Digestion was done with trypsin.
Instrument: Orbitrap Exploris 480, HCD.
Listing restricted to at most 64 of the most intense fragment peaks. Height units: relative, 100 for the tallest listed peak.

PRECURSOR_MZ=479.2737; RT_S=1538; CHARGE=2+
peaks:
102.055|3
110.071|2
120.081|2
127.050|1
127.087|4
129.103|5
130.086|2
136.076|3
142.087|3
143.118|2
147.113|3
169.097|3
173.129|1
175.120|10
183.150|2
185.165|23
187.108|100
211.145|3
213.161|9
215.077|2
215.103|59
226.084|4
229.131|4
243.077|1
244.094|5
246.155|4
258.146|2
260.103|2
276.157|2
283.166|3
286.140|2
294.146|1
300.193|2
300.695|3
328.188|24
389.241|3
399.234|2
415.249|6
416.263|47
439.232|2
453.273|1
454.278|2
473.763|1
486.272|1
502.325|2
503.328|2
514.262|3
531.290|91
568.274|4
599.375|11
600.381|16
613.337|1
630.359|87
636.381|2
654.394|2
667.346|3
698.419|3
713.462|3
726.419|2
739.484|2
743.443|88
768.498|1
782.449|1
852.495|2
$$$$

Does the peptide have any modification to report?
No, none.

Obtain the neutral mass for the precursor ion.
Evaluating 2 × (m/z − 1.00728) gives 956.533 Da.

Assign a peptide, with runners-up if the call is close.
{"DVLVDGLAR": "99%"}

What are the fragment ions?
187.108 -> a2, 531.290 -> y5, 743.443 -> y7, 630.359 -> y6, 215.103 -> b2, 416.263 -> y4, 328.188 -> b3, 185.165 -> internal VL-CO, 175.120 -> y1, 213.161 -> internal VL, 246.155 -> y2, 229.131 -> y2-NH3, 514.262 -> y5-NH3, 286.140 -> internal DGL, 399.234 -> y4-NH3, 726.419 -> y7-NH3, 300.193 -> a3, 613.337 -> y6-NH3

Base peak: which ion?
Ion a2 is the peak at m/z 187.108: the first 2 residues (DV), charge 1+, minus CO.

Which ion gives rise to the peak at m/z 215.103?
That's b2 at m/z 215.103, in other words the first 2 residues (DV), charge 1+.

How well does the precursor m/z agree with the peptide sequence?
Taking 479.2718 as the calculated m/z, the error equals +3.9 ppm.

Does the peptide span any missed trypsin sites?
The peptide contains none.